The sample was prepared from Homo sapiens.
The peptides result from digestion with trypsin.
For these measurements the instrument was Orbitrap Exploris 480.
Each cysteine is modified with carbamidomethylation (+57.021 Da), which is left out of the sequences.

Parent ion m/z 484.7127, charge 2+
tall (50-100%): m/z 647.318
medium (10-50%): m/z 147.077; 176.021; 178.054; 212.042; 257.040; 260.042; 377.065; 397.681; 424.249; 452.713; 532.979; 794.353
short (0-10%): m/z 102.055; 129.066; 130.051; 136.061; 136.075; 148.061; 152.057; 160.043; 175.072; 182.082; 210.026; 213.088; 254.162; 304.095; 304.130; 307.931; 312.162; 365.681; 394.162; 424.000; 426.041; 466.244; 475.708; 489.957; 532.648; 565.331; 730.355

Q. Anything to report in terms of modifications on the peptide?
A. Yes, this peptide carries oxidation on M3.

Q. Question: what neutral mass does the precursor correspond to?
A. By the relation M = (m/z − 1.00728) × 2, M is 967.411 Da.

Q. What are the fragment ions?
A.
ion	m/z
Imm-Y	136.075
a2	147.077
b2	175.072
y1	182.082
b3-H2O	304.095
y6-CH4SO²⁺	365.681
y3	394.162
y6²⁺	397.681
precursor-CH4SO²⁺	452.713
internal PRPD	466.244
precursor-H2O²⁺	475.708
y5	647.318
y6-CH4SO	730.355
y6	794.353

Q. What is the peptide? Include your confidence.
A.
- SSM(ox)PRPDY [fairly confident, 95%]

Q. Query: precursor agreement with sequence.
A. The calculated m/z comes out at 484.7107, for an error of +4.0 ppm.

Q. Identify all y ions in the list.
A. y1, y3, y5 and y6.